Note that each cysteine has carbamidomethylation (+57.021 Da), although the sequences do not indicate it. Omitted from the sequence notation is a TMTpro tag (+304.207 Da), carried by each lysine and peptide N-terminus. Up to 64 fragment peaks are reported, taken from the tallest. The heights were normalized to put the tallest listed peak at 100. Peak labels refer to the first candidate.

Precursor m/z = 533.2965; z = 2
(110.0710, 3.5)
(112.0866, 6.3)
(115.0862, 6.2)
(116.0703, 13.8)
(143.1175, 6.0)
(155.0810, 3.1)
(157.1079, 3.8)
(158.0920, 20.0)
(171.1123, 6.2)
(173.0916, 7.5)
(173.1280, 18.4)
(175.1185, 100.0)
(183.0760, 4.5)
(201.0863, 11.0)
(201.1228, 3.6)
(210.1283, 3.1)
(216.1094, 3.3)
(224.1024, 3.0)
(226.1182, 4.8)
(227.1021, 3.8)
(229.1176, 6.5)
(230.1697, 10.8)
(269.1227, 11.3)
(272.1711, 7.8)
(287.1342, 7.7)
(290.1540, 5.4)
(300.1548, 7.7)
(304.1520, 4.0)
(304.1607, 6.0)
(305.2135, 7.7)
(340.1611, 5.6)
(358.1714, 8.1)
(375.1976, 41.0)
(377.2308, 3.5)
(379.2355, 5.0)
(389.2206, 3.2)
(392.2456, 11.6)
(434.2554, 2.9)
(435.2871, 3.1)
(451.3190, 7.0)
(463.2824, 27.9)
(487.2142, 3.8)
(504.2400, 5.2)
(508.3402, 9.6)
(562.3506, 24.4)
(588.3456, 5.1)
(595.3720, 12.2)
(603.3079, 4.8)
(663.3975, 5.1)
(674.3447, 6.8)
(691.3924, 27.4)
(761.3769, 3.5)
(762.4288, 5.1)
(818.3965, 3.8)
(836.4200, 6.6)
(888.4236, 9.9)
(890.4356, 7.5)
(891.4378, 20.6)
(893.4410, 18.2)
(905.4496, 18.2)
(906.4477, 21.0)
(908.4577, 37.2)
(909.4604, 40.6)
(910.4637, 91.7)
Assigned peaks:
y(1) +R 175.12
y(2) +E 304.16
y(3) +A 375.20
y(4) +E 504.24
y(5) +V 603.31
y(6) +A 674.34
b(1) +S 392.25
b(2) +A 463.28
b(3) +V 562.35
b(4) +E 691.39
b(5) +A 762.43
y(1)-H2O 157.11
y(1)-NH3 158.09
y(2)-NH3 287.13
y(3)-NH3 358.17
y(4)-NH3 487.21
a(2) 435.29
a(4) 663.40
int(AVE) 300.15
imm(R-NH3) 112.09
intact tag 305.21
Proposed peptides:
1) SAVEAER 99%
Explained intensity: 41%; Backbone bonds with an ion: 6 of 6; Source protein: Dolichyl-diphosphooligosaccharide--protein glycosyltransferase subunit 1 (Rpn1, Q91YQ5)

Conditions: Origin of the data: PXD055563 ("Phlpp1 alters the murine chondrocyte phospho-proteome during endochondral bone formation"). The sample was obtained from Mus musculus. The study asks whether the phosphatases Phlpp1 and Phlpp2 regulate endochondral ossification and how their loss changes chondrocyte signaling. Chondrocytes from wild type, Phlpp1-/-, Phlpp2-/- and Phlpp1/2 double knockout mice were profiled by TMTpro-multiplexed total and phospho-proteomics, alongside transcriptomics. Sample conditions: material: chondrocytes; extract: total protein (unenriched); fraction: 11. Proteins were proteolysed with trypsin. The experiment used Orbitrap Fusion Lumos as its mass spectrometer.